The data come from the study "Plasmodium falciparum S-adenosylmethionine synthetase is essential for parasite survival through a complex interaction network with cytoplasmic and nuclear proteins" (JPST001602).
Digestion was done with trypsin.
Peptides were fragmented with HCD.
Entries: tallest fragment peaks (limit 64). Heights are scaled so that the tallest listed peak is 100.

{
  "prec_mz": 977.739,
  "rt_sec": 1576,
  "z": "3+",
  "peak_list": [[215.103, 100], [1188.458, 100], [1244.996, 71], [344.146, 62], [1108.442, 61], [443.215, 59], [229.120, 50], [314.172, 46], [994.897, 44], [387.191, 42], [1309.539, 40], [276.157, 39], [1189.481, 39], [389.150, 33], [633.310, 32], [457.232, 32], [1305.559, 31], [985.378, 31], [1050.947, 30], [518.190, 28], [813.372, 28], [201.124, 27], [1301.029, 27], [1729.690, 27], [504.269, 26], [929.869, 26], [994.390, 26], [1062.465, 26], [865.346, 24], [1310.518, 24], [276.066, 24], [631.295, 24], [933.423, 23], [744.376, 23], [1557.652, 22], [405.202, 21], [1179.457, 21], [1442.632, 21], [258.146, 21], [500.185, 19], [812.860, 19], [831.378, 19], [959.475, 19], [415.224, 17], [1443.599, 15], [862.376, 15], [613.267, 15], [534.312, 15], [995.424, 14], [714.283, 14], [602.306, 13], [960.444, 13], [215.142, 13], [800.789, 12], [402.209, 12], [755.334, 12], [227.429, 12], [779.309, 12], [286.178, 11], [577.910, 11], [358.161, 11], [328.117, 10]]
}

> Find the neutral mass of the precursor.
M = (m/z − 1.00728) × 3 = 2930.195 Da.

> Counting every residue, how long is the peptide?
Length: 25 residues.

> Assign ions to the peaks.
y2 at 276.157 | y3 at 405.202 | y4 at 504.269 | y5 at 633.310 | y7 at 862.376 | y8 at 933.423 | y9 at 1062.465 | y11 at 1305.559 | y13 at 1557.652 | y13^2 at 779.309 | y15 at 1729.690 | y15^2 at 865.346 | y16^2 at 929.869 | y17^2 at 994.390 | y18^2 at 1050.947 | y19^2 at 1108.442 | y20^2 at 1188.458 | y21^2 at 1244.996 | y22^2 at 1309.539 | b2 at 215.103 | b3 at 314.172 | b4 at 443.215 | y2-H2O at 258.146 | y3-H2O at 387.191 | y17-H2O^2 at 985.378 | y20-H2O^2 at 1179.457 | y22-NH3^2 at 1301.029 | a3 at 286.178 | int(VE-CO) at 201.124 | int(VE) at 229.120 | int(C(+57.02)D) at 276.066 | int(DVE) at 344.146 | int(DIE) at 358.161 | int(LC(+57.02)D) at 389.150 | int(DVEL) at 457.232 | y17^2 iso1 at 994.897

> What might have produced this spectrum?
VDVELC(+57.02)DIEEGDDHNEEANDEVEEK (confidence 0.99)

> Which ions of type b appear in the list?
b2, b3 and b4.

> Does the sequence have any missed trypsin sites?
Missed sites: 0.

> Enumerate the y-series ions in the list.
y2, y3, y4, y5, y7, y8, y9, y11, y13, y15, y16, y17, y18, y19, y20, y21 and y22.